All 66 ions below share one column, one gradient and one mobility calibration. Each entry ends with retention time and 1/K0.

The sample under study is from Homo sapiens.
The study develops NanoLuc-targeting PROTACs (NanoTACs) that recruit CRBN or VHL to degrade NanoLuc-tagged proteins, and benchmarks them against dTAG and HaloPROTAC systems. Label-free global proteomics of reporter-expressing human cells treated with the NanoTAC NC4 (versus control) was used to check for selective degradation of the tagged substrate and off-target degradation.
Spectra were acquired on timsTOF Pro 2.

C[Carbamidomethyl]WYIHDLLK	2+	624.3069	82.8	0.912
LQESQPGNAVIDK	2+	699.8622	44.8	0.940
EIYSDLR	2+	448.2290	45.7	0.799
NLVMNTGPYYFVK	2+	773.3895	89.7	1.011
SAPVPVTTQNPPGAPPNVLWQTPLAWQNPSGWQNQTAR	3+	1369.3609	106.7	1.175
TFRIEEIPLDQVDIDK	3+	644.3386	92.7	0.856
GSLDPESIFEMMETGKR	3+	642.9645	102.2	0.866
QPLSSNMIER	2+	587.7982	51.2	0.884
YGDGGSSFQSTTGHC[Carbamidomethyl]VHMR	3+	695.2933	44.1	0.900
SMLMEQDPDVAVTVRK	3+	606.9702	68.3	0.870
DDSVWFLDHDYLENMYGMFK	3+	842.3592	113.7	0.927
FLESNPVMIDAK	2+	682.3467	75.1	0.933
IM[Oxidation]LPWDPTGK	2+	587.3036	87.7	0.864
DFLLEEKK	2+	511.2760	91.5	0.833
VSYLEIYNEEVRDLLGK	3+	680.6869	108.0	0.910
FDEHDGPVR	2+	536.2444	35.6	0.815
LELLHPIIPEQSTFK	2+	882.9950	90.3	1.108
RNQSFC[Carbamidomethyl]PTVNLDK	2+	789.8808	52.3	1.002
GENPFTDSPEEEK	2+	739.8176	52.8	0.972
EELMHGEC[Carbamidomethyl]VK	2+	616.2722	37.9	0.911
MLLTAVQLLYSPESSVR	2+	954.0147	104.9	1.127
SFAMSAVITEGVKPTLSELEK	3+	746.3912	98.6	0.961
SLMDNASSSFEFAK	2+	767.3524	84.2	0.994
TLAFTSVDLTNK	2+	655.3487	78.3	0.944
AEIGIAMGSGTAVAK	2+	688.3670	63.9	0.943
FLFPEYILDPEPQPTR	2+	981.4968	107.0	1.147
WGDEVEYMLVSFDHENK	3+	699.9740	101.7	0.916
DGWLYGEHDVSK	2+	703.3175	58.9	0.968
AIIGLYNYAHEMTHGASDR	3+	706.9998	77.7	0.924
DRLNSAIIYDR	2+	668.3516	56.1	0.945
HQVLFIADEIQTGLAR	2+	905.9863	92.0	1.129
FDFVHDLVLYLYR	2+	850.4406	112.9	1.089
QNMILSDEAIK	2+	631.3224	65.4	0.907
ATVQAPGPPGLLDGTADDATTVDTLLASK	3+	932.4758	103.3	1.096
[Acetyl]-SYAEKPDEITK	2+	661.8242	48.7	0.939
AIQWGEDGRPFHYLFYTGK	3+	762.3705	92.8	0.955
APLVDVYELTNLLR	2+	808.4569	111.2	1.056
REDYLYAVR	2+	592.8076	51.0	0.903
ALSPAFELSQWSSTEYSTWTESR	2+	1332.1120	107.1	1.337
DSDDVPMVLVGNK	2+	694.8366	78.7	0.935
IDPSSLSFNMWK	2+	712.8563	97.2	0.959
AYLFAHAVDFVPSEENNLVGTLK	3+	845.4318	102.4	0.973
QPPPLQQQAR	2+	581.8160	41.8	0.877
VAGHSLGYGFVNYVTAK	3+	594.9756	79.0	0.864
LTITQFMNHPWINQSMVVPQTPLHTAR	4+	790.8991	101.6	1.036
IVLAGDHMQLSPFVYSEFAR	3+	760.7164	99.7	0.923
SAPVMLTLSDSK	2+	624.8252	67.9	0.909
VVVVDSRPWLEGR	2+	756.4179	70.2	1.015
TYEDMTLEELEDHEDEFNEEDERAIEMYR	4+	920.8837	100.6	0.906
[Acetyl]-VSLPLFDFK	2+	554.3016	70.9	0.867
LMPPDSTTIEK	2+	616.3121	53.8	0.895
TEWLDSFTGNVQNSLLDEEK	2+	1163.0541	103.8	1.242
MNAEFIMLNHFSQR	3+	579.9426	86.3	0.851
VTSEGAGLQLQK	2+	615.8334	45.8	0.889
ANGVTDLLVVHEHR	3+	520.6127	58.9	0.779
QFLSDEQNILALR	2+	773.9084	93.2	1.025
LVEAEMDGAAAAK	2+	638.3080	48.9	0.900
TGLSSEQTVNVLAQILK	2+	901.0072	105.1	1.101
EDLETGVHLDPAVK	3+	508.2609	64.6	0.832
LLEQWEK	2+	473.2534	56.2	0.797
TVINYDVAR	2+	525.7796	52.9	0.831
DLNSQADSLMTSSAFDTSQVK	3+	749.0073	92.2	0.974
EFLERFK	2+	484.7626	53.3	0.814
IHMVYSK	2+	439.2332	35.3	0.786
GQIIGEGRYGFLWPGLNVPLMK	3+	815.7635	111.3	1.051
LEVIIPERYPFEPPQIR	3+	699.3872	97.4	0.878